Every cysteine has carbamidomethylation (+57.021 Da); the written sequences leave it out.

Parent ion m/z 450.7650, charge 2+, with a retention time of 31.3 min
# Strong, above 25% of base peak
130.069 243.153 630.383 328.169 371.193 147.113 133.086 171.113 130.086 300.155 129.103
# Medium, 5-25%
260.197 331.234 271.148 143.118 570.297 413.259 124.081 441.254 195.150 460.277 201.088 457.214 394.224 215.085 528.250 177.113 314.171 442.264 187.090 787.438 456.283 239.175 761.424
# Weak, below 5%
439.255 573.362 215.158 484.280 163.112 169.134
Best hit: LMIDPALK, 95%
Molecular formula: C41H73N9O11S
Error: +0.5 ppm
Intensity explained: 21%
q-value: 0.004
Source protein: Histone-lysine N-methyltransferase SETD1B (SETD1B, Q9UPS6)
Organism: Homo sapiens
Neutral mass: 899.515 Da
Residues whose order the peaks leave open: M2-P5
Matched peaks:
ion	m/z
y1-H2O	129.10
y1-NH3	130.09
y1	147.11
y2	260.20
y3	331.23
y7++	394.22
b5	570.30
y7	787.44

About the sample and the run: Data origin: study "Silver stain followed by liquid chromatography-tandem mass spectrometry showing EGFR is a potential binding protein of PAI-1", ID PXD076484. Sample: Homo sapiens. The sample: strain: Panc-1; material: pancreatic ductal adenocarcinoma cells; treatment: pull-down with bait Flag-PAI-1; extract: anti-Flag immunoprecipitate. Protein cleavage by trypsin. Peptides were fragmented with HCD and the spectra were recorded on Q Exactive Plus.